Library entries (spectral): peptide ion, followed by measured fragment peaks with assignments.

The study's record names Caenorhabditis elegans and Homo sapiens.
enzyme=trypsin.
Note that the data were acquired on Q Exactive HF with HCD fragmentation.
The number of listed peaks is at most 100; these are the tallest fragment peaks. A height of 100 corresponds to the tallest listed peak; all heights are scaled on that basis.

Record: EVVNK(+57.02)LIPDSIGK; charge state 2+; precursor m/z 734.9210
102.055 [6] "a1"
110.071 [42]
115.087 [12]
120.081 [28]
129.065 [4]
129.102 [48] "y1-H2O"
130.086 [27] "y1-NH3"
136.063 [4]
136.075 [100]
136.087 [5]
138.081 [4]
141.102 [10]
147.112 [42] "y1"
157.097 [61]
169.097 [8]
175.118 [11]
181.060 [6]
181.097 [15]
183.113 [7]
185.092 [36]
186.124 [28] "y2-H2O"
198.123 [5]
199.071 [5]
201.123 [40] "a2"
204.134 [49] "y2"
211.107 [5] "b2-H2O"
213.086 [12]
214.118 [5]
226.118 [31]
229.118 [34] "b2"
230.117 [5]
233.129 [16]
246.181 [10]
251.148 [8]
261.123 [8]
282.108 [6] "int. PDS-H2O"
283.139 [10]
292.126 [12]
300.121 [12] "int. PDS"
300.165 [10]
303.630 [11]
303.672 [6]
310.175 [5] "b3-H2O"
317.218 [8] "y3"
330.144 [9]
331.147 [11]
348.154 [10]
359.267 [7]
365.182 [8]
366.181 [8]
385.209 [5]
389.181 [8]
404.250 [21] "y4"
413.200 [5] "int. IPDS"
413.255 [4]
442.231 [5] "b4"
456.208 [5]
476.212 [6]
496.324 [7]
497.326 [12]
534.259 [5]
598.321 [6] "y6-H2O"
616.329 [85] "y6"
621.354 [4]
625.403 [5]
647.347 [6]
705.390 [6]
706.384 [4]
713.394 [5]
722.418 [7] "b6-H2O"
723.408 [5] "b6-NH3"
729.412 [21] "y7"
740.430 [24] "b6"
744.325 [5]
746.339 [4]
835.507 [6] "b7-H2O"
836.498 [4]
842.504 [19] "y8"
853.359 [6]
853.536 [15]
860.472 [4]
861.470 [8]
862.471 [9]
873.444 [13]
874.444 [15]
954.423 [13]
973.492 [8]
990.521 [10]
991.517 [14]
1010.448 [6]
1027.615 [6] "y9"
1082.499 [9]
1101.556 [7]
1103.548 [8]
1118.563 [5]
1119.575 [10]
1141.654 [5] "y10"
1245.547 [22]
1282.638 [5]
1283.632 [12]
Match confidence: 90%